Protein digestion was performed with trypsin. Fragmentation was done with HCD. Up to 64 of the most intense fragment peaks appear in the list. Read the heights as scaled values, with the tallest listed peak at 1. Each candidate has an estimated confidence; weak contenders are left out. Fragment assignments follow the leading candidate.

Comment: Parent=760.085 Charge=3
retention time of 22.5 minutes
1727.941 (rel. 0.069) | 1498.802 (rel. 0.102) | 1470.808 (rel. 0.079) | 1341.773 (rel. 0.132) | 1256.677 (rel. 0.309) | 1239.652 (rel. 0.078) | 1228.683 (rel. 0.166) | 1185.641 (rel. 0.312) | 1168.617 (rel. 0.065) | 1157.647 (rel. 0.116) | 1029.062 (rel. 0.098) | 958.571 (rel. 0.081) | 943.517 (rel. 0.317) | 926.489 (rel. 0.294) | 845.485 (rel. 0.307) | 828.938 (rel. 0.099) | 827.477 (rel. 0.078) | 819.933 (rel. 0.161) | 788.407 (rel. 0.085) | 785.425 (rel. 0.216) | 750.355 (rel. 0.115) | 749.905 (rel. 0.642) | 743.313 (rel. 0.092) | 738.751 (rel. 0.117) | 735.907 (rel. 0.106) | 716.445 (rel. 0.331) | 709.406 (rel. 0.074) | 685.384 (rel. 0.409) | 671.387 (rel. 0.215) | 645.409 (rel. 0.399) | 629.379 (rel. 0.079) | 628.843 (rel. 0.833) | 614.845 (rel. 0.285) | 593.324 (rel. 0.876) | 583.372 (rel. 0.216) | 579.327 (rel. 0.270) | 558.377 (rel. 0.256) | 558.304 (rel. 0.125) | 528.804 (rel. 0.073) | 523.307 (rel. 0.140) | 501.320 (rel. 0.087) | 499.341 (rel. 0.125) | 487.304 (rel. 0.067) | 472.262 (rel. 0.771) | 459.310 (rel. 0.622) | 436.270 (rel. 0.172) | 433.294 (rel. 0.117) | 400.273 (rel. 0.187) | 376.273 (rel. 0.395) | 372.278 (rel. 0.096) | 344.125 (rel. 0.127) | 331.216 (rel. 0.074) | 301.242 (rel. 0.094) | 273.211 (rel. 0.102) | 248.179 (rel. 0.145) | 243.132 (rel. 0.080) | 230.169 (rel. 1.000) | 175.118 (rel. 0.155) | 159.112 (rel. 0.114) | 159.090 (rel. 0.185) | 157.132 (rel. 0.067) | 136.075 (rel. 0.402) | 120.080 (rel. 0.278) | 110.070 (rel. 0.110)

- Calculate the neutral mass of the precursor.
  By the relation M = (m/z − 1.00728) × 3, M is 2277.233 Da.

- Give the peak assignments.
  230.169: intact tag; 593.324: b8²⁺; 628.843: b9²⁺; 472.262: b6²⁺; 749.905: b11²⁺; 459.310: y2-CH4SO; 685.384: b10²⁺; 645.409: y4-CH4SO; 376.273: y1; 716.445: y5-CH4SO; 943.517: b6; 1185.641: b8; 1256.677: b9; 845.485: y6-CH4SO; 926.489: b6-NH3; 558.377: y3-CH4SO; 583.372: b3-NH3; 785.425: b12²⁺; 1228.683: a9; 819.933: b13-H2O²⁺; 523.307: y2; 344.125: PMD internal; 738.751: precursor-CH4SO³⁺; 1157.647: a8; 1498.802: b11; 828.938: b13²⁺; 958.571: y7-CH4SO; 243.132: IE internal; 1470.808: a11; 1239.652: b9-NH3; 709.406: y4; 331.216: b1; 528.804: b7²⁺; 1168.617: b8-NH3

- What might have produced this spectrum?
    [TMT6plex]-TIRPMDIEAIEASVM[Oxidation]K[TMT6plex] - 99%

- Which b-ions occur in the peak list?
  b1, b6, b7, b8, b9, b10, b11, b12 and b13.